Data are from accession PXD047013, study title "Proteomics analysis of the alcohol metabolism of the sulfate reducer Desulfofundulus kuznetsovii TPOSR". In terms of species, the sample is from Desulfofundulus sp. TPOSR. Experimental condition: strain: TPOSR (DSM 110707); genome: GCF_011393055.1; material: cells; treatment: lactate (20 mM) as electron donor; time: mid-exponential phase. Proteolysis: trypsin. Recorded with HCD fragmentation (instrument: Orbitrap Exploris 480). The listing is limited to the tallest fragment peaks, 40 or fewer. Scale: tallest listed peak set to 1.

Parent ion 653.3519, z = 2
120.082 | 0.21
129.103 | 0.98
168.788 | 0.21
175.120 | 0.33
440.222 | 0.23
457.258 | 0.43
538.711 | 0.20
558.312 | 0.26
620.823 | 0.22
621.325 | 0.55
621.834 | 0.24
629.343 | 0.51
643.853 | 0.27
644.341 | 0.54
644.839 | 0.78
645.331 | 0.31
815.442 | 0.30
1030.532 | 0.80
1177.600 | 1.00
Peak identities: 1177.600 y12, 1030.532 y11, 644.839 precursor-NH3++, 644.341 precursor-H2O++, 629.343 y6, 457.258 y4, 175.120 y1, 815.442 y8, 558.312 y5, 440.222 y4-NH3, 120.082 imm F
Shortlist:
* KFGGTSVATPQGR - confident
PTMs: none; Elemental formula: C56H92N18O18; Calculated monoisotopic mass: 1304.6837 Da; Precursor error: +4.2 ppm; Cleavages seen: 7 of 12; From protein: Aspartokinase (SAMN02745219_00325, A0A1M6B6H7); Precursor neutral mass: 1304.689 Da; Stretches of unproven order: G3-T5, S6-V7, P10-G12